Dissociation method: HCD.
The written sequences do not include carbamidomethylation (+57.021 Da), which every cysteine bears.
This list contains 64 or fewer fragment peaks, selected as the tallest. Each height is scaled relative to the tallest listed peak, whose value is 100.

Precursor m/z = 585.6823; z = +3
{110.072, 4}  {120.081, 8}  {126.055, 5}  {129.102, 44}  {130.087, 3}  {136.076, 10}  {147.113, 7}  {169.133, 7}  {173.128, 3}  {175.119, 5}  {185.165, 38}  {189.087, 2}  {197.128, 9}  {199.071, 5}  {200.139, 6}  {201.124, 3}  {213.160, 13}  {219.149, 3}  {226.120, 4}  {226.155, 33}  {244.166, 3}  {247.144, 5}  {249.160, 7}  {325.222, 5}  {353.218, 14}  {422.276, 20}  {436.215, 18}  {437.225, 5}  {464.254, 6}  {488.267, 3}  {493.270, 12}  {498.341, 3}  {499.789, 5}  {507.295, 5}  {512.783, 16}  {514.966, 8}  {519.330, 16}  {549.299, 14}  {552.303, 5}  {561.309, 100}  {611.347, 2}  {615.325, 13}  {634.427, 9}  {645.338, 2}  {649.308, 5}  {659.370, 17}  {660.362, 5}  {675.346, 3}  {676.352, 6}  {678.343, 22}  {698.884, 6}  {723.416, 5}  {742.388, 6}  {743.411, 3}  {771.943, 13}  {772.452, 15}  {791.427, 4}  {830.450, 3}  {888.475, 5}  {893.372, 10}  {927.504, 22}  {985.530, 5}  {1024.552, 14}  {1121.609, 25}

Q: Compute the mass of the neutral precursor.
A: That works out to 1754.025 Da: (m/z − 1.00728) × 3.

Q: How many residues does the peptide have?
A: It contains 16 residues.

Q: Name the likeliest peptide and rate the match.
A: LVPKPVPPPSKPNAWK [high]

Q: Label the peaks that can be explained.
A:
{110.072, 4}[none]  {120.081, 8}[none]  {126.055, 5}[none]  {129.102, 44}[y1-H2O]  {130.087, 3}[y1-NH3]  {136.076, 10}[none]  {147.113, 7}[y1]  {169.133, 7}[int VP-CO]  {173.128, 3}[none]  {175.119, 5}[none]  {185.165, 38}[a2]  {189.087, 2}[none]  {197.128, 9}[int VP]  {199.071, 5}[none]  {200.139, 6}[none]  {201.124, 3}[none]  {213.160, 13}[b2]  {219.149, 3}[none]  {226.120, 4}[none]  {226.155, 33}[int PK]  {244.166, 3}[none]  {247.144, 5}[none]  {249.160, 7}[none]  {325.222, 5}[int VPK]  {353.218, 14}[none]  {422.276, 20}[int VPKP]  {436.215, 18}[none]  {437.225, 5}[none]  {464.254, 6}[y8++]  {488.267, 3}[none]  {493.270, 12}[none]  {498.341, 3}[none]  {499.789, 5}[none]  {507.295, 5}[int PPPSK]  {512.783, 16}[y9++]  {514.966, 8}[y14+++]  {519.330, 16}[int PKPVP]  {549.299, 14}[none]  {552.303, 5}[y10-H2O++]  {561.309, 100}[y10++]  {611.347, 2}[none]  {615.325, 13}[y5]  {634.427, 9}[b6]  {645.338, 2}[none]  {649.308, 5}[none]  {659.370, 17}[y12++]  {660.362, 5}[none]  {675.346, 3}[none]  {676.352, 6}[none]  {678.343, 22}[none]  {698.884, 6}[none]  {723.416, 5}[y13++]  {742.388, 6}[none]  {743.411, 3}[none]  {771.943, 13}[y14++]  {772.452, 15}[y14++ isotope]  {791.427, 4}[none]  {830.450, 3}[y7]  {888.475, 5}[none]  {893.372, 10}[none]  {927.504, 22}[y8]  {985.530, 5}[none]  {1024.552, 14}[y9]  {1121.609, 25}[y10]